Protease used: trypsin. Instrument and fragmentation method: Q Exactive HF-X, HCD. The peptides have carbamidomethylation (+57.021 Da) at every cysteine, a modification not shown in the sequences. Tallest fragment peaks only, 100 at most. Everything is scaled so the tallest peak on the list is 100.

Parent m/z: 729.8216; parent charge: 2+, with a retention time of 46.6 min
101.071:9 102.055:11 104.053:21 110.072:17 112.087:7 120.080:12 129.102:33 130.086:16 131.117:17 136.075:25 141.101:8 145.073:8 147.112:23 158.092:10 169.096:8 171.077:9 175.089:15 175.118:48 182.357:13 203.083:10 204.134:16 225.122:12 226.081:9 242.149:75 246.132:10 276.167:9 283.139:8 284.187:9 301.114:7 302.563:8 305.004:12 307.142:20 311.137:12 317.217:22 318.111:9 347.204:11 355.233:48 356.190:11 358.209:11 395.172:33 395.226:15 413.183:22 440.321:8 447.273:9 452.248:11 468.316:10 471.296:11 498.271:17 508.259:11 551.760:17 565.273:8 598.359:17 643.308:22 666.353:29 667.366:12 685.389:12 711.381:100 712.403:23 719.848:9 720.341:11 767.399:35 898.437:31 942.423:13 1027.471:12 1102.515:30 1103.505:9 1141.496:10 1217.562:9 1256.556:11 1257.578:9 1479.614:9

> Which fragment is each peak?
- 175.118: y1 +R
- 276.167: y2 +T
- 347.204: y3 +A
- 666.353: y6 +GYV
- 767.399: y7 +T
- 898.437: y8 +M
- 1027.471: y9 +E
- 1256.556: y11 +DN
- 203.083: b2 +MA
- 318.111: b3 +D
- 158.092: y1-NH3
- 175.089: a2
- 301.114: ADN internal
- 102.055: E immonium
- 104.053: M immonium
- 112.087: R-NH3 immonium
- 136.075: Y immonium

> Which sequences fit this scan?
MADNEMTGYVATR (99%)

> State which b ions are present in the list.
b2 and b3.